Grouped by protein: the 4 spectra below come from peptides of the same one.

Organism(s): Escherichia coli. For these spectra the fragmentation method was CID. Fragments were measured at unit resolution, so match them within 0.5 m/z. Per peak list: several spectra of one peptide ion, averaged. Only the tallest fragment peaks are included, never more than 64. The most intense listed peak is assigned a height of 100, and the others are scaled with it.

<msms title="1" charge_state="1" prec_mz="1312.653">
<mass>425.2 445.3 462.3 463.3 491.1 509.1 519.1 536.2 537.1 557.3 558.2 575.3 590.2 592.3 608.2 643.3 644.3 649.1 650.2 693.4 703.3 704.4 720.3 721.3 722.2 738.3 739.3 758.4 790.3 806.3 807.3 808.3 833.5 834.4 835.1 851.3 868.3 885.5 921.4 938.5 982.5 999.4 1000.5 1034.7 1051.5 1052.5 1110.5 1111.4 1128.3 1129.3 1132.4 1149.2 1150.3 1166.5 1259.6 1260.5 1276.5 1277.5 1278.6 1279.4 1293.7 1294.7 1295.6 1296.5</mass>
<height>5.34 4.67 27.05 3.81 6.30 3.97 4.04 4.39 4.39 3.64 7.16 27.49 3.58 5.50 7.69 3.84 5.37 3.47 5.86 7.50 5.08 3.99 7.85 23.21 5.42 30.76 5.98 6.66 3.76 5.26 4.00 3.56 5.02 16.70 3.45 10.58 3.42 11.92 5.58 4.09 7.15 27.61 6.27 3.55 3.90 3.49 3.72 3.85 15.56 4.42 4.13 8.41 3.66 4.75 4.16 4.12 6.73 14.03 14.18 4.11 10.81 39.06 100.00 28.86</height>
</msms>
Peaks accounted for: 1295.6 -> prec-NH3; 1294.7 -> prec-H2O; 738.3 -> y6 or b6; 999.4 -> y8; 575.3 -> y5 or b5; 462.3 -> y4; 721.3 -> y6-NH3 or b6-NH3; 1128.3 -> y9; 885.5 -> y7; 851.3 -> b7; 1000.5 -> y8 isotope; 1129.3 -> y9 isotope; 463.3 -> y4 isotope
Likeliest peptide: AIENFYISNNK
Estimated confidence: secure, 99%

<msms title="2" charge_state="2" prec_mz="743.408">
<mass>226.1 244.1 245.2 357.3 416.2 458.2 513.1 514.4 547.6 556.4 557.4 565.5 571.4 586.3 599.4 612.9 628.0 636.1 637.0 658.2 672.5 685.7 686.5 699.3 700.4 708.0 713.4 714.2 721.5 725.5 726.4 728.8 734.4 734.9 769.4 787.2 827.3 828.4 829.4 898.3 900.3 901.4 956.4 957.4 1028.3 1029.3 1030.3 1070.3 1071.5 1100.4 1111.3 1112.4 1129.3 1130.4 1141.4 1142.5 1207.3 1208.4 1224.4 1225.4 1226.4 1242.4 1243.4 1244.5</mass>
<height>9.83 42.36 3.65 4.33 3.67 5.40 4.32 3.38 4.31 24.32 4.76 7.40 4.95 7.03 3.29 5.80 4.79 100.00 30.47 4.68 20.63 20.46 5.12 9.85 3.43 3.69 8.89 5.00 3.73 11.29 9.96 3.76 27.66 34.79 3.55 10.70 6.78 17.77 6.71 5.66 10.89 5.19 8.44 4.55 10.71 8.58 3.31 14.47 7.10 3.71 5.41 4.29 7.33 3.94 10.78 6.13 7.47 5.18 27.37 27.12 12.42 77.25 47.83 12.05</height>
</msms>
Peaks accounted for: 1242.4 -> b12; 1243.4 -> b12 isotope; 244.1 -> y2; 734.4 -> prec-H2O++; 1224.4 -> b12-H2O; 672.5 -> y12++; 828.4 -> y7; 1070.3 -> y9; 900.3 -> b9; 1141.4 -> y10; 1028.3 -> b10; 787.2 -> b8; 699.3 -> y6; 226.1 -> y2-H2O; 1029.3 -> b10 isotope; 956.4 -> y8; 1129.3 -> b11; 1071.5 -> y9 isotope; 586.3 -> y5; 829.4 -> y7 isotope; 1142.5 -> y10 isotope; 1111.3 -> b11-H2O; 458.2 -> y4; 901.4 -> b9 isotope; 571.4 -> y10++; 658.2 -> b7; 957.4 -> y8 isotope; 513.1 -> b6-NH3; 1130.4 -> b11 isotope; 416.2 -> b5; 700.4 -> y6 isotope
Likeliest peptide: AAAMANKELQTIPK
Estimated confidence: secure, 99%

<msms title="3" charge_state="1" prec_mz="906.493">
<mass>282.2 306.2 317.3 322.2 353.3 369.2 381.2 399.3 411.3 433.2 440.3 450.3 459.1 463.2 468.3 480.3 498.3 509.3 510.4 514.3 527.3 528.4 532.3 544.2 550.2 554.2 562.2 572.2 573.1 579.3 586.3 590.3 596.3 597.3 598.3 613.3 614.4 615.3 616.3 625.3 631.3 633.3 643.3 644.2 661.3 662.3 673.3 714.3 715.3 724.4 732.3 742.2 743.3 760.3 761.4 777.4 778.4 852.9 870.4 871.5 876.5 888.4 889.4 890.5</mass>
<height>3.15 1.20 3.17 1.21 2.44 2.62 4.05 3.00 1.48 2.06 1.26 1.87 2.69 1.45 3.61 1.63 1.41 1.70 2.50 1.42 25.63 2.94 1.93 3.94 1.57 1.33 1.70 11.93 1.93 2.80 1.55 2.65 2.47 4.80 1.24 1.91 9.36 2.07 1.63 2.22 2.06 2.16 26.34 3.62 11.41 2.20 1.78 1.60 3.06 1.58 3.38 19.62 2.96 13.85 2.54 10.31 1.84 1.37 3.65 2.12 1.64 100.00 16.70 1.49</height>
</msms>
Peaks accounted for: 888.4 -> prec-H2O; 643.3 -> b6-H2O; 527.3 -> y5; 742.2 -> b7-H2O; 760.3 -> b7; 572.2 -> b5-H2O; 661.3 -> b6; 777.4 -> y7; 614.4 -> y6; 644.2 -> b6-H2O isotope; 743.3 -> b7-H2O isotope; 528.4 -> y5 isotope; 761.4 -> b7 isotope; 662.3 -> b6 isotope; 615.3 -> y6 isotope; 573.1 -> b5-H2O isotope; 778.4 -> y7 isotope
Likeliest peptide: EYSPLAVK
Estimated confidence: secure, 99%

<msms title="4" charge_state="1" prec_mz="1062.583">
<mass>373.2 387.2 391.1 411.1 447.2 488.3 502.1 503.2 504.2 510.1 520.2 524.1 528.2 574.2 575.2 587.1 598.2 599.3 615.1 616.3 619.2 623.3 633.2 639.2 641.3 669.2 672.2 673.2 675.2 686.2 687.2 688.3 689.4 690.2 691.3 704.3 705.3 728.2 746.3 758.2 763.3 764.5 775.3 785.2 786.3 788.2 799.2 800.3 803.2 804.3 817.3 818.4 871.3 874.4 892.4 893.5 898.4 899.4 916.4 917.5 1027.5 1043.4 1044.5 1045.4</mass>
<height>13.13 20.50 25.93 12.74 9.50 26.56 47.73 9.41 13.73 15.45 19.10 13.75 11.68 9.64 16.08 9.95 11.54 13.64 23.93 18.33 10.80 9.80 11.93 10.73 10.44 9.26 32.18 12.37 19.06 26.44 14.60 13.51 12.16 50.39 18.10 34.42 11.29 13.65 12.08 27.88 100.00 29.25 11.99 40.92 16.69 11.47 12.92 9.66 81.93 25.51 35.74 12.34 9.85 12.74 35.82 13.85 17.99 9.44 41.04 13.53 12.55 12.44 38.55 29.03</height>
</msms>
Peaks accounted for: 763.3 -> y6; 803.2 -> b7; 690.2 -> b6; 916.4 -> b8; 785.2 -> b7-H2O; 1044.5 -> prec-H2O; 892.4 -> y7; 672.2 -> b6-H2O; 488.3 -> y4; 804.3 -> b7 isotope; 691.3 -> b6 isotope; 898.4 -> b8-H2O; 786.3 -> b7-H2O isotope; 575.2 -> b5; 893.5 -> y7 isotope; 917.5 -> b8 isotope; 373.2 -> y3; 874.4 -> y7-H2O; 673.2 -> b6-H2O isotope; 775.3 -> a7; 447.2 -> b4; 899.4 -> b8-H2O isotope
Likeliest peptide: AVEFQDILK
Estimated confidence: secure, 99%

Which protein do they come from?
Aspartate ammonia-lyase (aspA, P0AC38).

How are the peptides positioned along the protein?
AIENFYISNNK (30-40), AAAMANKELQTIPK (57-70), AVEFQDILK (178-186), EYSPLAVK (244-251).

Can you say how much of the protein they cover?
9% of the protein: 42 of 478 residues.